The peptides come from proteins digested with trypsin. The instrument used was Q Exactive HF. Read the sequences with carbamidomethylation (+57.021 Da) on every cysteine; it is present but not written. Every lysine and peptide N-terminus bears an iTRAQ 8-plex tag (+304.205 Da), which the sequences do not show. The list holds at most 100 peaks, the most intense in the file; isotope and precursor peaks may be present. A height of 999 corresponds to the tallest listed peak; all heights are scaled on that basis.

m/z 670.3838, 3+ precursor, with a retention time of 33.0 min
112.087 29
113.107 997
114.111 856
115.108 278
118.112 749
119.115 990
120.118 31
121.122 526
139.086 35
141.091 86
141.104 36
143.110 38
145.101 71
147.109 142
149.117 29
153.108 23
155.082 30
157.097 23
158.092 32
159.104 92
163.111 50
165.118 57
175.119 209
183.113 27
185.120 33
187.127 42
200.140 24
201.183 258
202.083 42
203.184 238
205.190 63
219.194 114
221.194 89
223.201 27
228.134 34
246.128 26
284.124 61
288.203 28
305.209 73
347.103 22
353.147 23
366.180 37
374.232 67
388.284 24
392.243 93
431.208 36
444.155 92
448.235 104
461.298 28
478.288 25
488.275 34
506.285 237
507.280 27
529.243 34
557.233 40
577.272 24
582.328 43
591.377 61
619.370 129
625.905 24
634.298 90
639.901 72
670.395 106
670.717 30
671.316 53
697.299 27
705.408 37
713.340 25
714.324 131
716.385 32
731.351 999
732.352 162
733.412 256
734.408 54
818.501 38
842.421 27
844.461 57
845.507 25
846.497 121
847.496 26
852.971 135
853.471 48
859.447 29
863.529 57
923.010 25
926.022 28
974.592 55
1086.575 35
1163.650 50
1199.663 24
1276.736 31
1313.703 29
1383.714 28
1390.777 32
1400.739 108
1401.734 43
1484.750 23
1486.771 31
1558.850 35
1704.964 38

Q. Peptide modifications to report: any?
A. Nope.

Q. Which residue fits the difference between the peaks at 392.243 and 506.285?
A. Observed difference: 114.042. Matching residue: asparagine (N). Residue mass: 114.043.

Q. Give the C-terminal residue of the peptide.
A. Arginine, symbol R.

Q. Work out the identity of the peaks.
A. y1 +R at 175.119; y2 +L at 288.203; y3 +C at 448.235; y4 +E at 577.272; y5 +G at 634.298; y6 +P at 731.351; y6^2 at 366.180; y7 +K at 1163.650; y7^2 at 582.328; y8 +L at 1276.736; y9 +N at 1390.777; b1 +S at 392.243; b2 +N at 506.285; b3 +L at 619.370; b4 +N at 733.412; b5 +L at 846.497; b6^2 +K at 639.901; y1-NH3 at 158.092; y3-NH3 at 431.208; y6-H2O at 713.340; y6-NH3 at 714.324; b2-H2O at 488.275; b4-NH3 at 716.385; b10-NH3^2 at 852.971; a2 at 478.288; a3 at 591.377; a5 at 818.501; int PG at 155.082; int NL-CO at 200.140; int NL at 228.134; int PGE at 284.124; int GEC at 347.103; int PGEC at 444.155; Imm-R-NH3 at 112.087; tag reporter at 113.107; tag reporter at 114.111; tag reporter at 115.108; tag reporter at 118.112; tag reporter at 119.115; tag reporter at 120.118; tag reporter at 121.122; y6 M+1 at 732.352; b5 M+1 at 847.496; b10-NH3^2 M+1 at 853.471

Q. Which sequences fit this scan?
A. SNLNLKPGECLR, 99%

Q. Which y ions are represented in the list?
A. y1, y2, y3, y4, y5, y6, y7, y8 and y9.

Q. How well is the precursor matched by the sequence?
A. The mass error is -2.7 ppm, as the calculated m/z is 670.3856.

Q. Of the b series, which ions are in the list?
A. b1, b2, b3, b4, b5 and b6.